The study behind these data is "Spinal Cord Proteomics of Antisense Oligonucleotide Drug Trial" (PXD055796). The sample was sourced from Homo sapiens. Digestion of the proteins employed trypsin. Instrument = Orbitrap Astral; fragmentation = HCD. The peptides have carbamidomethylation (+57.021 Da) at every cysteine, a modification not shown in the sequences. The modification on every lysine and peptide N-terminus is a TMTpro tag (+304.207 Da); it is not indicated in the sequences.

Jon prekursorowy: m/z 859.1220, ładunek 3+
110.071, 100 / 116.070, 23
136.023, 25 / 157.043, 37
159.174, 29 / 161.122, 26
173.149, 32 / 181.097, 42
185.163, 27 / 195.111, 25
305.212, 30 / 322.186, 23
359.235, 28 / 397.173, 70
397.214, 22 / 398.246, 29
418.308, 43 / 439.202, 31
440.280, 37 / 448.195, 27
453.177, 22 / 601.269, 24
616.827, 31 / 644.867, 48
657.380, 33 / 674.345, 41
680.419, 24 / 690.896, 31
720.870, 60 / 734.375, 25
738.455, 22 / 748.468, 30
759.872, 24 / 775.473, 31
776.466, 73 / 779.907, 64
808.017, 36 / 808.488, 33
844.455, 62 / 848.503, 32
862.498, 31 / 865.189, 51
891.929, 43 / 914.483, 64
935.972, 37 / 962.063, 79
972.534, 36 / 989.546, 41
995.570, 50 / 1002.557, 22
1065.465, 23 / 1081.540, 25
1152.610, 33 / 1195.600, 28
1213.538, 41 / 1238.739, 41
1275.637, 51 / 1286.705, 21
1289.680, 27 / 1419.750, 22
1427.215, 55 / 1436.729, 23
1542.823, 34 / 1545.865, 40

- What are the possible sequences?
  VMGLAPEHFHYQILNQAFR, near certain, 99%

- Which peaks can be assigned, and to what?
  110.071,immonium H
776.466,b5
914.483,b13^2
844.455,y7-NH3
891.929,y14-NH3^2
989.546,y8
935.972,y15^2
972.534,y8-NH3
1152.610,y9
305.212,intact tag
748.468,a5
1289.680,y10
448.195,FHY internal
1436.729,y11
322.186,y2
1002.557,b7
1286.705,b9

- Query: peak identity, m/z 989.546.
  At m/z 989.546: y8, corresponding to the last 8 residues (QILNQAFR), charge 1+.

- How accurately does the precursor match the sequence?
  That is an error of -1.9 ppm, since the calculated m/z is 859.1236.